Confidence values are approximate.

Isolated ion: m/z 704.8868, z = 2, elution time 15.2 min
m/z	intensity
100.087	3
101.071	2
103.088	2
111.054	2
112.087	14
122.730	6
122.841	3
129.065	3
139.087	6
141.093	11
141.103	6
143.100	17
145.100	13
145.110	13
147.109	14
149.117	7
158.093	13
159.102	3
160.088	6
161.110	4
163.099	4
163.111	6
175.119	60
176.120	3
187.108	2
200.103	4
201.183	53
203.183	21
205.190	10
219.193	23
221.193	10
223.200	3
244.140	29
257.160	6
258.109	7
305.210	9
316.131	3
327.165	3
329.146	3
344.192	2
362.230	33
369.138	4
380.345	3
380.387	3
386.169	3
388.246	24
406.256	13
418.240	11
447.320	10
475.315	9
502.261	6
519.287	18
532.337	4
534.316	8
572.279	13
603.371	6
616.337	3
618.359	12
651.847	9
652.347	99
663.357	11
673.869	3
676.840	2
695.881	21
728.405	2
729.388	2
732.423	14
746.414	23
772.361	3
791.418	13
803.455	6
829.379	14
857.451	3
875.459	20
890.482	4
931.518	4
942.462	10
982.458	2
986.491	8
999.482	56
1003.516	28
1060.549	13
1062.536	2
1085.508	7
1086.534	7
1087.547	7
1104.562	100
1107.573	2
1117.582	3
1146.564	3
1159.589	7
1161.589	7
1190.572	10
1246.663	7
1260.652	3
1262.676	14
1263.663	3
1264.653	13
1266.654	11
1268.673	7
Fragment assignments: 101.071 -> Q immonium; 112.087 -> R-NH3 immonium; 158.093 -> y1-NH3; 175.119 -> y1; 176.120 -> y1 isotope; 257.160 -> y2-NH3; 305.210 -> intact tag; 344.192 -> y3-NH3; 386.169 -> internal-QEQ; 406.256 -> b1; 418.240 -> y4; 502.261 -> y9^2+; 519.287 -> y5; 534.316 -> b2; 618.359 -> y6; 663.357 -> b3; 695.881 -> p-H2O^2+; 728.405 -> y7-H2O; 729.388 -> y7-NH3; 746.414 -> y7; 791.418 -> b4; 857.451 -> y8-H2O; 875.459 -> y8; 890.482 -> b5; 986.491 -> y9-NH3; 1003.516 -> y9; 1117.582 -> b8-H2O
Top candidate: (itraq8)-TQEQVTGSVR - confident
Formula: C51[13C]7H101N18[15N]O21
Precursor error: -2.4 ppm
Explained intensity: 27%
Backbone bonds with an ion: 7 of 9
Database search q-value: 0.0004
Protein match: Argininosuccinate synthase (argG, B0JM14)
Order not fixed by the main ion series: G7-V9

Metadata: The sample was prepared from Microcystis aeruginosa. The sample: strain: FACHB-905; material: cells; medium: BG-11 with varied phosphorus; time: 7 days; mixed conditions: phosphorus 5.4 mg/L (2 replicates), 0.054 mg/L (3 replicates), 0 mg/L (3 replicates); fraction: SCX fraction 5. The proteins had been digested by trypsin. Recorded with HCD fragmentation (instrument: Q Exactive HF).